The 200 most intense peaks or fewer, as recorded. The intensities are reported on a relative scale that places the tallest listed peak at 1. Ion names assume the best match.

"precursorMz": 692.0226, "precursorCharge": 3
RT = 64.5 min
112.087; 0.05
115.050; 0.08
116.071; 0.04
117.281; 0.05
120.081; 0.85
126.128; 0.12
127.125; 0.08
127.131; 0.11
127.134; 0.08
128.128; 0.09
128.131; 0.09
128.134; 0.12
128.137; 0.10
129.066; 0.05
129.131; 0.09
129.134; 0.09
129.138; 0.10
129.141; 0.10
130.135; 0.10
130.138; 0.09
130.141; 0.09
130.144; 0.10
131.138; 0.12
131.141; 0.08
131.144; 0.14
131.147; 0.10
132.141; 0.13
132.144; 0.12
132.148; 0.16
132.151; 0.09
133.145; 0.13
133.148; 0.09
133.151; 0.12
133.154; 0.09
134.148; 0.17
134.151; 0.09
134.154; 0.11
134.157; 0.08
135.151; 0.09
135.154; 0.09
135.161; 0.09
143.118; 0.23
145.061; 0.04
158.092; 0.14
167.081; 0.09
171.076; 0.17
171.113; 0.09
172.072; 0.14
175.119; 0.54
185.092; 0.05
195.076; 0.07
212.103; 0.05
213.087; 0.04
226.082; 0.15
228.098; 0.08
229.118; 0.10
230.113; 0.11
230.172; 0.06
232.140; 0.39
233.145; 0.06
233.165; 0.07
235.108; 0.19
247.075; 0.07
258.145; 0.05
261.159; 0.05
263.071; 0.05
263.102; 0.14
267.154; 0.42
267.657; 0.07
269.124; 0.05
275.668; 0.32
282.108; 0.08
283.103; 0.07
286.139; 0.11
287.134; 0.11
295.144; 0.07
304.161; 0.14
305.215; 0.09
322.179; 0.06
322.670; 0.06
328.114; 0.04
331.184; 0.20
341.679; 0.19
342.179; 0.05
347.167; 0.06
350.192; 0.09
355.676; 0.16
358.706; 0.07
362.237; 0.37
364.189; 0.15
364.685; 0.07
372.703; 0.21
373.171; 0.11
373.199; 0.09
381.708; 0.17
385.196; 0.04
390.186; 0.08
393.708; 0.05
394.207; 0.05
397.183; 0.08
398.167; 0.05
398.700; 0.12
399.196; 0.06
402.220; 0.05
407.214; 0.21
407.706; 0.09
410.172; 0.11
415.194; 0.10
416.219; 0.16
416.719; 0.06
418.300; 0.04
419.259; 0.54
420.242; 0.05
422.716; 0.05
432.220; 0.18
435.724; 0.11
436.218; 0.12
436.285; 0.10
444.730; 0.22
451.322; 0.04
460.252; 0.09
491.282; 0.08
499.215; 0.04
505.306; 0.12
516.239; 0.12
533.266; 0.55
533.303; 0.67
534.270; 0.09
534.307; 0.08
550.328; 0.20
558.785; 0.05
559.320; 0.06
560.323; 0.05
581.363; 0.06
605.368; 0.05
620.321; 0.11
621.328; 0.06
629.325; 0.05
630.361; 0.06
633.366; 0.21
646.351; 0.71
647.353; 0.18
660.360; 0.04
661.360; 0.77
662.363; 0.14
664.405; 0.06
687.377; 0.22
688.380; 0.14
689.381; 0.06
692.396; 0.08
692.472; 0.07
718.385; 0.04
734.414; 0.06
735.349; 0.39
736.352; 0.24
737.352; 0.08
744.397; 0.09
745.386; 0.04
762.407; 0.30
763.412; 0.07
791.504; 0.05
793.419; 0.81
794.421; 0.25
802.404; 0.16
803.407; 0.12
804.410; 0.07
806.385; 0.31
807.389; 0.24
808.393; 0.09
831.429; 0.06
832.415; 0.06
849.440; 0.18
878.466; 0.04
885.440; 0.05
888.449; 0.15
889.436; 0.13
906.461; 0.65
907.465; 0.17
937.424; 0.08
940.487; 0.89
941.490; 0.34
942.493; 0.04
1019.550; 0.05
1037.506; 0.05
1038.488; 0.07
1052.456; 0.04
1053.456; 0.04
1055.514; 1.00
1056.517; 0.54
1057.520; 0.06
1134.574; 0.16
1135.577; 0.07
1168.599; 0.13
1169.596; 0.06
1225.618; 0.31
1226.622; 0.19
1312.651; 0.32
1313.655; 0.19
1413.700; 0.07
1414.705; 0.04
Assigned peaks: 1055.514: y8 | 940.487: y7 | 120.081: immonium F | 793.419: y6 | 661.360: b4 | 646.351: y5 | 533.303: b3 | 906.461: b7 | 533.266: y4 | 175.119: y1 | 1056.517: y8 13C | 419.259: b2 | 362.237: b1 | 941.490: y7 13C | 1312.651: y11 | 1225.618: y10 | 762.407: b5 | 794.421: y6 13C | 143.118: int(GI-CO) | 633.366: a4 | 1313.655: y11 13C | 235.108: int(DF-CO) | 1226.622: y10 13C | 432.220: y3 | 849.440: b6 | 647.353: y5 13C | 907.465: b7 13C | 134.148: tag reporter | 132.148: tag reporter | 1134.574: b9 | 888.449: b7-H2O | 662.363: b4 13C | 263.102: int(DF) | 131.144: tag reporter | 172.072: int(GN) | 304.161: y2 | 158.092: y1-NH3 | 133.145: tag reporter | 1168.599: y9 | 132.141: tag reporter | 889.436: b7-NH3 | 516.239: y4-NH3 | 131.138: tag reporter | 505.306: a3 | 133.151: tag reporter | 126.128: tag reporter | 132.144: tag reporter | 128.134: tag reporter | 230.113: int(QT) | 286.139: int(GID) | 410.172: int(DFF) | 127.131: tag reporter | 287.134: y2-NH3 | 134.154: tag reporter | 373.171: int(SGID) | 131.147: tag reporter | 129.138: tag reporter | 130.144: tag reporter | 129.141: tag reporter | 130.135: tag reporter | 229.118: int(ID) | 128.137: tag reporter | 415.194: y3-NH3 | 128.131: tag reporter | 135.161: tag reporter | 133.148: tag reporter | 132.151: tag reporter | 130.141: tag reporter | 134.151: tag reporter | 171.113: int(GI) | 130.138: tag reporter | 135.154: tag reporter | 744.397: b5-H2O | 305.215: whole tag | 128.128: tag reporter | 133.154: tag reporter | 129.131: tag reporter | 534.270: y4 13C | 129.134: tag reporter | 135.151: tag reporter | 127.125: tag reporter | 131.141: tag reporter | 134.157: tag reporter | 534.307: b3 13C | 127.134: tag reporter | 295.144: int(FF) | 1413.700: y12 | 763.412: b5 13C | 233.165: int(FI-CO) | 1038.488: y8-NH3 | 1135.577: b9 13C | 831.429: b6-H2O | 1169.596: y9 13C | 1057.520: y8 13C2 | 734.414: a5 | 832.415: b6-NH3 | 212.103: int(QT-H2O) | 261.159: int(FI) | 1037.506: y8-H2O | 1019.550: b8 | 629.325: y5-NH3 | 112.087: immonium R-NH3 | 258.145: int(SGI) | 1414.705: y12 13C | 145.061: int(SG) | 878.466: a7 | 745.386: b5-NH3 | 942.493: y7 13C2
Possible sequences:
  (+304.21)-GGNQTSGIDFFITQER [firm, 99%]
Molecular formula: C84[13C]7H141N23[15N]2O30
Precursor error: +0.4 ppm
Intensity explained: 67%
Cleavages seen: 15 of 15
Organism: Homo sapiens
Neutral mass: 2073.046 Da
Order not fixed by the main ion series: none

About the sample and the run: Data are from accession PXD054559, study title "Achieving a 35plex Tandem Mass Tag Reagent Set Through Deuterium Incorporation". The sample comes from Homo sapiens. Sample conditions: material: cells. Proteins were cut into peptides with trypsin. Dissociation method: HCD.